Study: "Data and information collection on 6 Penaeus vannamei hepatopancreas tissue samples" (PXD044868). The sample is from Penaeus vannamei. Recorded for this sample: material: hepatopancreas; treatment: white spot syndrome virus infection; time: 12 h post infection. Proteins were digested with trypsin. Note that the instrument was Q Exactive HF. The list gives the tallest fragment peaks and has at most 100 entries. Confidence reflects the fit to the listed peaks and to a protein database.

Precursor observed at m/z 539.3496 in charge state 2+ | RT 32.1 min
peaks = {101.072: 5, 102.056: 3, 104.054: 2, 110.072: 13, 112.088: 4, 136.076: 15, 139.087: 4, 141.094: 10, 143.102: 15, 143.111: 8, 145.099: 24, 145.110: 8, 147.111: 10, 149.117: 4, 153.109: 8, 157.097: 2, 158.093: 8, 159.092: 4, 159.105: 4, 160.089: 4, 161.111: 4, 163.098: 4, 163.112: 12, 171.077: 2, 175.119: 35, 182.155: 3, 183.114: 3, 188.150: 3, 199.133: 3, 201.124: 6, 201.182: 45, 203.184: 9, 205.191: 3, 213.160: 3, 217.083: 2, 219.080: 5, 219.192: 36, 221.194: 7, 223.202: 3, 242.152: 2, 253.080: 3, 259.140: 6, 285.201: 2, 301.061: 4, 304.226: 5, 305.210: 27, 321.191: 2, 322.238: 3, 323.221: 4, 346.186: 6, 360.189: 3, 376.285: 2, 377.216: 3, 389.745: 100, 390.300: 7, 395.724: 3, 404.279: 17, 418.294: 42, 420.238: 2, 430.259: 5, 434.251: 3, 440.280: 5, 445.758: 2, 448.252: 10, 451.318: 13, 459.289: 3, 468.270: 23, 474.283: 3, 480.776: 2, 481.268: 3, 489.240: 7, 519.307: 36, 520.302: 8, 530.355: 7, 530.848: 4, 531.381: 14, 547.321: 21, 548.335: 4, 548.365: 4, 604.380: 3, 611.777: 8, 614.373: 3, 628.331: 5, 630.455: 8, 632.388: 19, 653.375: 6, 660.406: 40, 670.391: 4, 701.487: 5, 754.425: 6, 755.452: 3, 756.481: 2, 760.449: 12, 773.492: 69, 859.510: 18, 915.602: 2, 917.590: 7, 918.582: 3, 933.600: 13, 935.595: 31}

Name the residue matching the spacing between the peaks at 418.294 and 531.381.
Observed 113.087, residue mass 113.084, matched to leucine or isoleucine (L/I).

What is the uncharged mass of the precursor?
(m/z − 1.00728) × 2 = 1076.685 Da.

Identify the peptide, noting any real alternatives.
[+304.2054]-IIVATTR
Est. probability: 95%

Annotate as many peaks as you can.
ion	m/z
Imm-R-NH3	112.088
y1-NH3	158.093
y1	175.119
y2-NH3	259.140
y3-NH3	360.189
y3	377.216
a1	390.300
b1	418.294
y4	448.252
b2	531.381
y5	547.321
b3	630.455
y6	660.406
b4	701.487

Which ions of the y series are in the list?
y1, y3, y4, y5 and y6.

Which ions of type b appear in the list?
b1, b2, b3 and b4.

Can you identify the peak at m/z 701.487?
The ion observed at m/z 701.487 is b4. It represents the first 4 residues (IIVA), charge 1+.